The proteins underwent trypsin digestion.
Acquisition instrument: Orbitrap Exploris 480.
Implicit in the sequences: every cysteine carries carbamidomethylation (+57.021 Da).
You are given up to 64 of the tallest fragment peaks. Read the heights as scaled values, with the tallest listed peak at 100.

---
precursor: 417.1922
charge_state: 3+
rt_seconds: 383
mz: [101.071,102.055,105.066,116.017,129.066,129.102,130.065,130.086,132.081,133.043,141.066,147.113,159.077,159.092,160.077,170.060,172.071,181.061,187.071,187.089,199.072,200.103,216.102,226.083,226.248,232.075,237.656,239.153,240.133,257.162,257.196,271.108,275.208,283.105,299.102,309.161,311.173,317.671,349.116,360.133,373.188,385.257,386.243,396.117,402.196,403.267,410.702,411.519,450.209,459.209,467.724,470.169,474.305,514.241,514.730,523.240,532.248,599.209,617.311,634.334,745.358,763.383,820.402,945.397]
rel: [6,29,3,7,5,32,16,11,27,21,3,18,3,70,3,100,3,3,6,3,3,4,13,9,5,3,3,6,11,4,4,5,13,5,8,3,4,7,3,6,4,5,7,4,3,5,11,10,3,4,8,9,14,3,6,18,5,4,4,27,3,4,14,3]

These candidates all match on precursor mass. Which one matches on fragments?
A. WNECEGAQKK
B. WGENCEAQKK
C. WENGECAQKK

C, namely WENGECAQKK. b and y ions matched in the spectrum: 8 for A, 7 for B and 12 for C.

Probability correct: 0.99
Ion assignments: y1 (147.113), y2 (275.208), y3 (403.267), y4 (474.305), y4++ (237.656), y5 (634.334), y5++ (317.671), y6 (763.383), y7 (820.402), y7++ (410.702), y8++ (467.724), y9++ (532.248), y1-H2O (129.102), y1-NH3 (130.086), y2-H2O (257.196), y3-H2O (385.257), y3-NH3 (386.243), y5-NH3 (617.311), y5-NH3++ (309.161), y6-H2O (745.358), y6-H2O++ (373.188), y8-NH3++ (459.209), y9-H2O++ (523.240), b4-NH3 (470.169), b5-NH3 (599.209), parent-NH3+++ (411.519), int GE-CO (159.077), int NG (172.071), int GE (187.071), int AQ (200.103), int CA (232.075), int QK (257.162), int CAQ (360.133), imm. Q (101.071), imm. E (102.055), imm. C(cam) (133.043), imm. W (159.092)